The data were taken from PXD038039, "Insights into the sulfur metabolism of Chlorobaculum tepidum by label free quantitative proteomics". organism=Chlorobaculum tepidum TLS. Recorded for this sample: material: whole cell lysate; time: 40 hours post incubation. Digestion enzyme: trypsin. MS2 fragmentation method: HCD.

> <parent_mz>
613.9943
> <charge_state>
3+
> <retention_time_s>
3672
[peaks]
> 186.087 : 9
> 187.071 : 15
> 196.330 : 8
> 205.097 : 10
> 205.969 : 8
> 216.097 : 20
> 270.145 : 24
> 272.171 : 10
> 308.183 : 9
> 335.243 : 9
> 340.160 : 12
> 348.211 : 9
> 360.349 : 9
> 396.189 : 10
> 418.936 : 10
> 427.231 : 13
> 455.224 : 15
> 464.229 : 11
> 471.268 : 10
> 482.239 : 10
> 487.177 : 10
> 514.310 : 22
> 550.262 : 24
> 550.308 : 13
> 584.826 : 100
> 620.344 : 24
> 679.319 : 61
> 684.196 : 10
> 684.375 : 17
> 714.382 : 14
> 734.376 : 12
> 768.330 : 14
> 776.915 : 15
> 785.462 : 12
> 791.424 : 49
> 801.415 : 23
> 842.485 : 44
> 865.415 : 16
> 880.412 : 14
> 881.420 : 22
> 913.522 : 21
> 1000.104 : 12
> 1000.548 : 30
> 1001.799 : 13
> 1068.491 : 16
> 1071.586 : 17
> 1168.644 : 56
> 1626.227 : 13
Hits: {"SSLGQGAAPASAGAVTGGKPR": "99%"}
Explained intensity: 48%
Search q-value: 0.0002
Organism: Chlorobaculum tepidum
Neutral mass: 1838.961 Da
Annotated peaks:
int. GQ: 186.087
int. SAG: 216.097
b3-H2O: 270.145
y2: 272.171
y6^2+: 308.183
b5-H2O: 455.224
y5: 514.310
y13^2+: 584.826
y14^2+: 620.344
y16^2+: 684.375
y18^2+: 776.915
y8: 785.462
y9: 842.485
y10: 913.522
y11: 1000.548
y12: 1071.586
y13: 1168.644